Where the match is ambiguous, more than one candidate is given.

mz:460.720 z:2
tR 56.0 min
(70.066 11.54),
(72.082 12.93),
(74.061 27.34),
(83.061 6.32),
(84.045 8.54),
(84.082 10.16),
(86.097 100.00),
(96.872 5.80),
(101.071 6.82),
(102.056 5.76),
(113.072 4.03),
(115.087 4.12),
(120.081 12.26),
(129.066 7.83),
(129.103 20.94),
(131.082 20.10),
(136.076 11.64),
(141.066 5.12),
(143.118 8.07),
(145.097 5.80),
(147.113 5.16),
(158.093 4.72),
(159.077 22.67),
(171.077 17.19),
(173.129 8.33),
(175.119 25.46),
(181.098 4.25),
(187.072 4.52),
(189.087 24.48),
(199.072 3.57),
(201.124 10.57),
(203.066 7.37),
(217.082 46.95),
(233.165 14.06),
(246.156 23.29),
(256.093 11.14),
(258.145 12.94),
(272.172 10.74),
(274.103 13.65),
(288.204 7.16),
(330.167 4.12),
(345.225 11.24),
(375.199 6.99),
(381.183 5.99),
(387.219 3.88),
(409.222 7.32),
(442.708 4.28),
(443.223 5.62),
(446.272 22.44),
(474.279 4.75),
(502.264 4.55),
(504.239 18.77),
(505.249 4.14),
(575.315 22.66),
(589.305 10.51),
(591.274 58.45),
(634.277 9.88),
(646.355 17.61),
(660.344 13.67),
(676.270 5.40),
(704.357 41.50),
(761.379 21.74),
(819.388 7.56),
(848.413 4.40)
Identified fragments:
74.061,a1
84.045,imm E-H2O
86.097,imm L/I
102.056,imm E
158.093,y1-NH3
173.129,LS-CO internal
175.119,y1
189.087,a2
199.072,b2-H2O
201.124,LS internal
217.082,b2
246.156,y2
330.167,b3
375.199,y3
504.239,y4
591.274,y5
704.357,y6
819.388,y7
Call: TDLSEEAR - 99%
Formula: C36H61N11O17
Calculated monoisotopic mass: 919.4247 Da
Matched intensity: 48%
Cleavages seen: 7 of 7
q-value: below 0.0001
Order taken from the database: none
Apparently also in the isolation window: ASDAESLAR [z=2] - b2 159.077, b3 274.103, y4 446.272, y5 575.315, y6 646.355, y7 761.379, y8 848.413

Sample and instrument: Sample details: organism: Synechococcus; treatment: cyanophage infection. For digestion, trypsin was used. Setup: Q Exactive, HCD.